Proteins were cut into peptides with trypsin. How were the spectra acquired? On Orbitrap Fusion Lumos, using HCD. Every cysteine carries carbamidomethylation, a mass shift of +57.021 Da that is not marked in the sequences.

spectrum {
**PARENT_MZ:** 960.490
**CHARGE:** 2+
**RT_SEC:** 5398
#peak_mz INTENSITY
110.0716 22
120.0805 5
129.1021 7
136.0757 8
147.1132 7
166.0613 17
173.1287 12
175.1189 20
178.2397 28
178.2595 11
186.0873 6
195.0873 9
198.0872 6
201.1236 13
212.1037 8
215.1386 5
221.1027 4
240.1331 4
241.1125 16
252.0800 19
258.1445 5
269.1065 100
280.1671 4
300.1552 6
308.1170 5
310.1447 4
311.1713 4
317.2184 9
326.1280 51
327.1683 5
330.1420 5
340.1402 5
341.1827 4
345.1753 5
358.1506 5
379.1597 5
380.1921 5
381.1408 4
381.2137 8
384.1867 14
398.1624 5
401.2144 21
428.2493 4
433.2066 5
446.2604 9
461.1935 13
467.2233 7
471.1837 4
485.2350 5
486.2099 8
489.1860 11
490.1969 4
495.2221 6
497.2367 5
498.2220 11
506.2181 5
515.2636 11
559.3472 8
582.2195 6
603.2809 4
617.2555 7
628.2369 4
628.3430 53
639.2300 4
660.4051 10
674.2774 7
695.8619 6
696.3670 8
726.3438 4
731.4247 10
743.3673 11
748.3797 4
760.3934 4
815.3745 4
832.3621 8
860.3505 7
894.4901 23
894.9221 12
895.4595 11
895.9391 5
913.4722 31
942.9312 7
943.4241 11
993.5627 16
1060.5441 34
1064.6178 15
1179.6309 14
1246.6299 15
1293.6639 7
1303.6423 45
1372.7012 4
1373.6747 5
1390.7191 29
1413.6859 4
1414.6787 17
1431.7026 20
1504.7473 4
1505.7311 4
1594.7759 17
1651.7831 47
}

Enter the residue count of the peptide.
It has 19 residues.

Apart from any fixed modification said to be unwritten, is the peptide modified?
Yes, the peptide has deamidation on N9.

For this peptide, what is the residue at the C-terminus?
Lysine, symbol K.

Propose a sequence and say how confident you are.
SLGSANPNN[Deamidated]AVYATIEGLK 95%

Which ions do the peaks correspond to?
y1+ = 147.1132, y3+ = 317.2184, y4+ = 446.2604, y5+ = 559.3472, y7+ = 731.4247, y8+ = 894.4901, y9+ = 993.5627, y11+ = 1179.6309, y12+ = 1293.6639, y13+ = 1390.7191, y13++ = 695.8619, y14+ = 1504.7473, b2+ = 201.1236, b3+ = 258.1445, b4+ = 345.1753, y1-H2O+ = 129.1021, y4-H2O+ = 428.2493, y13-H2O+ = 1372.7012, y13-NH3+ = 1373.6747, b3-H2O+ = 240.1331, b4-H2O+ = 327.1683, a2+ = 173.1287, imm. Y = 136.0757, y13++ isotope = 696.3670

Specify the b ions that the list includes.
b2, b3 and b4.

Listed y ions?
y1, y3, y4, y5, y7, y8, y9, y11, y12, y13 and y14.

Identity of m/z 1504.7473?
The m/z 1504.7473 peak is y14+, meaning the last 14 residues (NPNNAVYATIEGLK), charge 1+.